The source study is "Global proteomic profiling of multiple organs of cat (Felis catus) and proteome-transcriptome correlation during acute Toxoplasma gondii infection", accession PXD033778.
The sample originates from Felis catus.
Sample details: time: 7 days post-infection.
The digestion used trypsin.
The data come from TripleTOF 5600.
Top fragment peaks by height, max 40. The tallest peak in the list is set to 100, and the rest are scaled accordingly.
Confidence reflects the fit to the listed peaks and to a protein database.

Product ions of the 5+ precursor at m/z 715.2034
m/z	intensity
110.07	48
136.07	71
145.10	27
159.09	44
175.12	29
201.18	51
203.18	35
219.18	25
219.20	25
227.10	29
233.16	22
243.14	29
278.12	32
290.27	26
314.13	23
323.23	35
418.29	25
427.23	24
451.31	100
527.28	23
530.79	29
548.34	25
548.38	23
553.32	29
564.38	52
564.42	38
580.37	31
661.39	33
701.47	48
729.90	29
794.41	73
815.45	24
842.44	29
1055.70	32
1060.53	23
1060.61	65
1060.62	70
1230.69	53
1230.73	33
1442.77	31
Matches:
* (+304.21)-RLEELDLGNNEIYNLPESIGALLHLK(+304.21) | probable
Mods: an iTRAQ 8-plex tag on the N-terminus and an iTRAQ 8-plex tag on K26 | Elemental formula: C146[13C]14H263N41[15N]2O48 | Calculated mass: 3570.9871 Da | Precursor mass error: -1.8 ppm | Intensity explained: 40% | Cleavages seen: 7 of 25 | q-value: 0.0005 | Protein match: Leucine rich repeat containing 1 (LRRC1, A0ABI7ZD90) | Precursor neutral mass: 3570.981 Da
Fragment annotation: 451.31 y1 +K(+304.21), 701.47 y3 +HL, 1055.70 y7, 1060.61 b6, 530.79 b6^2+, 1230.69 b8 +LG, 729.90 b10^2+ +NN, 794.41 b11^2+ +E, 815.45 b4-NH3, 842.44 b12-NH3^2+, 110.07 imm. H, 136.07 imm. Y